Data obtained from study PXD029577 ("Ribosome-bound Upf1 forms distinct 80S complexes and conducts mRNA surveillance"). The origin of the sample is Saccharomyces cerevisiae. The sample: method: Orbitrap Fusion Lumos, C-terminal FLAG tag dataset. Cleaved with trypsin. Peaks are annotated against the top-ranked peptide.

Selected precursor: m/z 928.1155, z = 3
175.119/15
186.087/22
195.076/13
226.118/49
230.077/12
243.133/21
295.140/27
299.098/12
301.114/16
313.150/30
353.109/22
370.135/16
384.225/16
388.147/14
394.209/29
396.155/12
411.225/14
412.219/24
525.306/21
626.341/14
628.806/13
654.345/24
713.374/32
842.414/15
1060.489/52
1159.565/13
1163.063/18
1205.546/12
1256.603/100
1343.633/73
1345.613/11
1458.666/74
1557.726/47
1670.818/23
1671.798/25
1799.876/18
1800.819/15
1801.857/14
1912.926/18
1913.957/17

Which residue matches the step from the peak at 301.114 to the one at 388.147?
A residue mass of 87.032, that of serine (S), matches the observed gap of 87.033.

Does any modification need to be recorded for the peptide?
The answer is no.

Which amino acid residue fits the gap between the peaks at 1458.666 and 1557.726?
Difference 99.060, in line with valine (V) (residue mass 99.068).

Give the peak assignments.
mz,ion
175.119,y1
626.341,y5
713.374,y6
842.414,y7
1060.489,y9
1159.565,y10
1256.603,y11
628.806,y11 2+
1343.633,y12
1458.666,y13
1557.726,y14
1670.818,y15
1799.876,y16
1912.926,y17
186.087,b2
301.114,b3
388.147,b4
370.135,b4-H2O
226.118,int PQ
230.077,int ND
243.133,int LE
295.140,int PQS-H2O
313.150,int PQS
412.219,int PQSV
525.306,int PQSVL
654.345,int PQSVLE

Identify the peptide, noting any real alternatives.
* ANDSAPQSVLELVDSPVMSESHTVNR | almost certain

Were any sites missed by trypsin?
Missed cleavages: none.

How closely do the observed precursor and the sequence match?
The computed m/z is 928.1153; the error is therefore +0.3 ppm.